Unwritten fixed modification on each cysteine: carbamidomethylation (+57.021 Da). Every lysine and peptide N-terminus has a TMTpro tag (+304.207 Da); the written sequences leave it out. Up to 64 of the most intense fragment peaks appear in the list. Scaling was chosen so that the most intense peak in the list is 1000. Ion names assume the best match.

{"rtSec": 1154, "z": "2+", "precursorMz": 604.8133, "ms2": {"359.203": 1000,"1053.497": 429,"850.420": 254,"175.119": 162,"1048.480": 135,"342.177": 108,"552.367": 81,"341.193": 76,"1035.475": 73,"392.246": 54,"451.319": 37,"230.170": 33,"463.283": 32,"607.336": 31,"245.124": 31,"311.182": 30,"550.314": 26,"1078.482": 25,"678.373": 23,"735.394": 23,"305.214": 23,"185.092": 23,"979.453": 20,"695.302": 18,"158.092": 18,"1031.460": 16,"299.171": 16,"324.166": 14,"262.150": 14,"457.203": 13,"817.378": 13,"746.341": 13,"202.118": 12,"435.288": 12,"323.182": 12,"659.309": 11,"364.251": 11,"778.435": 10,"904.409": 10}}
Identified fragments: y1 at 175.119 | y2 at 262.150 | y3 at 359.203 | y7 at 659.309 | y8 at 746.341 | y9 at 817.378 | b1 at 392.246 | b2 at 463.283 | b3 at 550.314 | b4 at 607.336 | b5 at 678.373 | b6 at 735.394 | b7 at 850.420 | y1-NH3 at 158.092 | y2-NH3 at 245.124 | y3-H2O at 341.193 | y3-NH3 at 342.177 | y4-NH3 at 457.203 | a1 at 364.251 | a2 at 435.288 | internal PS at 185.092 | whole tag at 305.214
Peptide: SASGAGDPSR
Match confidence: 99%
Alternative assignments: none close
Formula: C42[13C]7H82N14[15N]2O19; Share of listed intensity explained: 67%; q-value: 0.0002; Protein match: Zinc finger CCHC domain-containing protein 3 (Zcchc3, Q8BPK2); Location: 112-121; Species: Mus musculus; Order not shown by the fragments: none

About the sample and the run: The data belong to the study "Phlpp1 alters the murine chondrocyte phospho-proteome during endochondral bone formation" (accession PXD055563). Species: Mus musculus. Recorded for this sample: material: chondrocytes; extract: total protein (unenriched); fraction: 02. enzyme=trypsin. MS instrument: Orbitrap Fusion Lumos.